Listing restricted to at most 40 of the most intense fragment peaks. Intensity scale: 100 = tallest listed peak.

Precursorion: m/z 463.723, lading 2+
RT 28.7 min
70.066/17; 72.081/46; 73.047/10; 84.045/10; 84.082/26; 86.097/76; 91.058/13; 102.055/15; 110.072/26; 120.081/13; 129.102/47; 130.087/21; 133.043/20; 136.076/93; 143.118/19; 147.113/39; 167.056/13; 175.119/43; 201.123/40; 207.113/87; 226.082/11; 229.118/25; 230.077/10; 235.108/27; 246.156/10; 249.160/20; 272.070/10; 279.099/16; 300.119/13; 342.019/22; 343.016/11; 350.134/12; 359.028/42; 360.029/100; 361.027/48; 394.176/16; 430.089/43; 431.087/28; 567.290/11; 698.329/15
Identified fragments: {"175.119": "y1", "567.290": "y4", "698.329": "y5", "229.118": "b2", "201.123": "a2", "72.081": "immonium V", "84.045": "immonium E-H2O", "102.055": "immonium E", "136.076": "immonium Y"}
Putative peptide: VEMTYQR 95%
Mods: none | Elemental formula: C39H63N11O13S | Calculated monoisotopic mass: 925.4328 Da | Cleavages seen: 3 of 6 | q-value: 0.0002 | Observed mass: 925.431 Da | Stretches of unproven order: V1-E2, T4-Q6

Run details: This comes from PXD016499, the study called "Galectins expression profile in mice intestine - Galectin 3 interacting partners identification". Sample from Mus musculus. Jejunum enterocyte lysates (Triton X-100/NP40); lactose-agarose pull-down with on-bead trypsin/LysC digestion, or Gal3-His Ni-NTA pull-down, SDS-PAGE band, in-gel digestion, StageTip desalting; nanoLC-MS/MS on Q Exactive HF-X or Orbitrap Fusion. Experimental condition: strain: C57BL/6; material: jejunum enterocytes. Digestion was done with trypsin. Ions fragmented via HCD.